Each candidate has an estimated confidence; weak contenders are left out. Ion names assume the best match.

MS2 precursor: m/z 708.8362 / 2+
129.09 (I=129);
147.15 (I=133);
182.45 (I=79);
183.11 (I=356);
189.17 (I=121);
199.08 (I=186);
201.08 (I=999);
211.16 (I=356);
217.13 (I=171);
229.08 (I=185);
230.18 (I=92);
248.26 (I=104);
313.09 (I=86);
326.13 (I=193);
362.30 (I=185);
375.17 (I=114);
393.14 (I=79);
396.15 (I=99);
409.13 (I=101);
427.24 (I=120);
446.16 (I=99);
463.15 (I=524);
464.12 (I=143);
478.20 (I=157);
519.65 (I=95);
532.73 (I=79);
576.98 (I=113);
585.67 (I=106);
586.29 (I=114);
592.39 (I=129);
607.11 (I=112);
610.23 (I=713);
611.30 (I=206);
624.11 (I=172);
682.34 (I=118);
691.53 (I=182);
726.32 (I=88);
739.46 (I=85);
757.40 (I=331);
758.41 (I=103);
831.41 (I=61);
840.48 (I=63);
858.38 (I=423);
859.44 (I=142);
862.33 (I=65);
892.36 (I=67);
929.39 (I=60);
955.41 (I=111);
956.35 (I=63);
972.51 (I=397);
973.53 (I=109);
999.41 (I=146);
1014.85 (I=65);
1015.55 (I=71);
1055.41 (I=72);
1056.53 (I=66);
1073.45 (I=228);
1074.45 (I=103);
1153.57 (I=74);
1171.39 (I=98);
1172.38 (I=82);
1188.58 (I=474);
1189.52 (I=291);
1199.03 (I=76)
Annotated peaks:
147.15 y1
248.26 y2
362.30 y3
463.15 y4
610.23 y5
757.40 y6
858.38 y7
972.51 y8
1073.45 y9
1188.58 y10
229.08 b2
1055.41 b9
129.09 y1-18
446.16 y4-17
592.39 y5-18
840.48 y7-18
955.41 y8-17
211.16 b2-18
326.13 b3-18
427.24 b4-18
201.08 a2
464.12 y4+i
611.30 y5+i
758.41 y6+i
859.44 y7+i
956.35 y8-17+i
973.53 y8+i
1074.45 y9+i
1189.52 y10+i
Sequence: EVDTNTFFTNTK
Probability: 0.99
Modifications: none
Calculated monoisotopic mass: 1415.6569 Da
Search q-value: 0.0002
Source protein: FRAS1-related extracellular matrix protein 3 precursor (frem3, B6IDE8)
Protein's organism: Danio rerio
Residues the ladder does not order: E1-V2

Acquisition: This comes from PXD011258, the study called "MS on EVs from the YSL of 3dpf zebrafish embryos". The analysed material came from Danio rerio. Sample conditions: material: extracellular vesicles. Proteolytic enzyme: trypsin. MS/MS on LTQ Orbitrap, fragmentation by HCD. Low-resolution MS/MS; allow 0.5 m/z on fragment masses.